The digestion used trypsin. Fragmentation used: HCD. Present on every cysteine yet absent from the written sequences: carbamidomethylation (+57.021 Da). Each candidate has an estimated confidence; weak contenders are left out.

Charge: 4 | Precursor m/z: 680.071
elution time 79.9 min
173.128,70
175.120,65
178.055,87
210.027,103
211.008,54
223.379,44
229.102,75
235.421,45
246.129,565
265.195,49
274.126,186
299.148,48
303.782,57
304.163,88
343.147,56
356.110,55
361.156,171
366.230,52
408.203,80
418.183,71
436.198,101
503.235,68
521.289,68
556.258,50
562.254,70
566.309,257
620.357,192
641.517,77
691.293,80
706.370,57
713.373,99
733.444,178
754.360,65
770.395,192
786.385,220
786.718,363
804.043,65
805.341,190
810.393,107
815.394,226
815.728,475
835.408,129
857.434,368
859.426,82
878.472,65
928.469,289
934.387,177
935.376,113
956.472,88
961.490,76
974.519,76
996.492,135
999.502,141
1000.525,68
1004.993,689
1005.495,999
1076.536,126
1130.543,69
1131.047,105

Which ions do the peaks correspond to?
b18-NH3++ (1005.495); y16++ (1004.993); a2 (246.129); y21+++ M+1 (815.728); y20+++ M+1 (786.718); y21+++ (815.394); y20+++ (786.385); y6 (805.341); b2 (274.126); y7 (934.387); b3 (361.156); y16-NH3++ (996.492); y19++ M+1 (1131.047); y2 (304.163); y15++ (956.472); y5 (691.293); y4 (562.254); y19++ (1130.543); y1 (175.120); b3-H2O (343.147)

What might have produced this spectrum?
- CLSPGGHPTYRPAYLLENEEEER (99%)

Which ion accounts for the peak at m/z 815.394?
m/z 815.394 is assigned as y21+++, that is, the last 21 residues (SPGGHPTYRPAYLLENEEEER), charge 3+.

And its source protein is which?
FAD synthase (FLAD1, Q8NFF5), residues 561 to 583.

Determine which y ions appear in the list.
y1, y2, y4, y5, y6, y7, y15, y16, y19, y20 and y21.